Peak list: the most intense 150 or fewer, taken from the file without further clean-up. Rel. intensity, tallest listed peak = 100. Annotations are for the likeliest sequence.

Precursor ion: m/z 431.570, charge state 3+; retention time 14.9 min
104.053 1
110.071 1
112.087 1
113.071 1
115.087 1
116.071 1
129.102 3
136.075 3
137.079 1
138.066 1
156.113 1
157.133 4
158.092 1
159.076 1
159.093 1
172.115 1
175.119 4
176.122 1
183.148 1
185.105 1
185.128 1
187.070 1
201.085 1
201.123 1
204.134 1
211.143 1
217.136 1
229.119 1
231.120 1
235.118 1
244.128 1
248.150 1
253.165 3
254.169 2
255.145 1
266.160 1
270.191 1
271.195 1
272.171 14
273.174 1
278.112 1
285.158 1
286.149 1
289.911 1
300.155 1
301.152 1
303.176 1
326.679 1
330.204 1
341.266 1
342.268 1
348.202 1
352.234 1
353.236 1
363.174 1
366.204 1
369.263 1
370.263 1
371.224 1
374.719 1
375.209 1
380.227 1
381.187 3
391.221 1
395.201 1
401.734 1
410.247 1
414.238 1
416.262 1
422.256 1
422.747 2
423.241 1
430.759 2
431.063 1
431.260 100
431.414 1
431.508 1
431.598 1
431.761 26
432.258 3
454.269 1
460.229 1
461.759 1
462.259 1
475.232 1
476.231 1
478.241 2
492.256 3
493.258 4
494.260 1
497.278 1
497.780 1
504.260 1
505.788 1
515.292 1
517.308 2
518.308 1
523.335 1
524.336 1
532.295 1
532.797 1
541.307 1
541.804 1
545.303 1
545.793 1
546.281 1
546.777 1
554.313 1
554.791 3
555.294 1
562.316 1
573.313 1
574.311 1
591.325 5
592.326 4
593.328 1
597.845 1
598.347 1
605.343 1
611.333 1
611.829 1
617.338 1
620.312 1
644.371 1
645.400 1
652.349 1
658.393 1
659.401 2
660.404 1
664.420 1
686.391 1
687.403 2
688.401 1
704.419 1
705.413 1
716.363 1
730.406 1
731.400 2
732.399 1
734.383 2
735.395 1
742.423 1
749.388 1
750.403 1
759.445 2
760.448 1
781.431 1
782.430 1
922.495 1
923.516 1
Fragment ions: 175.119 is y1 +R; 303.176 is y2 +Q; 416.262 is y3 +L; 517.308 is y4 +T; 645.400 is y5 +K; 759.445 is y6 +N; 380.227 is y6^2; 461.759 is y7^2 +Y; 497.278 is y8^2 +A; 554.791 is y9^2 +D; 611.333 is y10^2 +L; 185.128 is b2 +AL; 300.155 is b3 +D; 158.092 is y1-NH3; 286.149 is y2-NH3; 742.423 is y6-NH3; 371.224 is y6-H2O^2; 546.281 is y9-NH3^2; 157.133 is a2; 112.087 is imm R-NH3; 136.075 is imm Y; 137.079 is imm Y+i; 176.122 is y1+i; 462.259 is y7^2+i; 497.780 is y8^2+i; 518.308 is y4+i; 555.294 is y9^2+i; 611.829 is y10^2+i; 760.448 is y6+i
Leading candidate: ALDAYNKTLQR
Posterior probability: 99%
Formula: C56H93N17O18
Monoisotopic mass: 1291.6884 Da
Explained intensity: 12%
Backbone bonds with an ion: 10 of 10
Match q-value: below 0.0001
Observed mass: 1291.688 Da
Probable co-eluting peptide: IRVPGYR/2 at m/z 430.76, with 270.191 is b2; 369.263 is b3; 395.201 is y3; 492.256 is y4; 523.335 is b5; 591.325 is y5

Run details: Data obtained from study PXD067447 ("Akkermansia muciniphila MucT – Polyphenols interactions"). The biological material was derived from Akkermansia muciniphila ATCC BAA-835. Experimental condition: strain: MucT (ATCC BAA-835); material: cells; medium: basal medium; treatment: vehicle control; time: 21 h. Digested with trypsin. Instrument: Orbitrap Exploris 480 (fragmentation by HCD).